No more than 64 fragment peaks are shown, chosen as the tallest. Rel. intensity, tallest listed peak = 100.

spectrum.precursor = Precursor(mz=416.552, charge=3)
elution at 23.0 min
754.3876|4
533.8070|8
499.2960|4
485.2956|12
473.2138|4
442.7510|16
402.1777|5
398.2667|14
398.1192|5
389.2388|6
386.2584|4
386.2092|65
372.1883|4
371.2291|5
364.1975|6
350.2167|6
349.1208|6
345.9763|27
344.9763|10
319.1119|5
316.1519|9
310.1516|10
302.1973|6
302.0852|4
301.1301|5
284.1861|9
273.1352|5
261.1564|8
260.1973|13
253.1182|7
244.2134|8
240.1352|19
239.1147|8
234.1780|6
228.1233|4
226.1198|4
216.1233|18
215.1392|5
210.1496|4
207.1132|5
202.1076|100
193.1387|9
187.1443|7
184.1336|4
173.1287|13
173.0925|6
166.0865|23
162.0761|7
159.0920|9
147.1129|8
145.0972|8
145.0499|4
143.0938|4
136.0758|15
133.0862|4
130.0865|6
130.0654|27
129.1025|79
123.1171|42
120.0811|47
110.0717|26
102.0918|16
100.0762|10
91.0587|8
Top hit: ATHYWSLEKL
How sure: 0.90
Modified residues: none
Elemental formula: C59H86N14O16
Theoretical neutral mass: 1246.6346 Da
Backbone bonds with an ion: 5 of 9
From protein: Kinesin-like protein KIF1B (KIF1B, O60333)
Measured neutral mass: 1246.634 Da
Annotated peaks:
* 110.0717 = imm(H)
* 136.0758 = imm(Y)
* 260.1973 = y2
* 485.2956 = y4-NH3
* 310.1516 = b3
* 159.0920 = imm(W)
* 145.0972 = a2
* 389.2388 = y3
* 173.0925 = b2
* 371.2291 = y3-H2O
* 473.2138 = b4

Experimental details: The analysed material came from Homo sapiens. Experimental condition: material: kidney tumour tissue; clinical group: renal cell carcinoma; extract: HLA class I immunopeptides (W6/32 immunoprecipitation); fraction: 5. Was there a digestion step? No, the peptides were measured without protease treatment. Instrument: Q Exactive HF.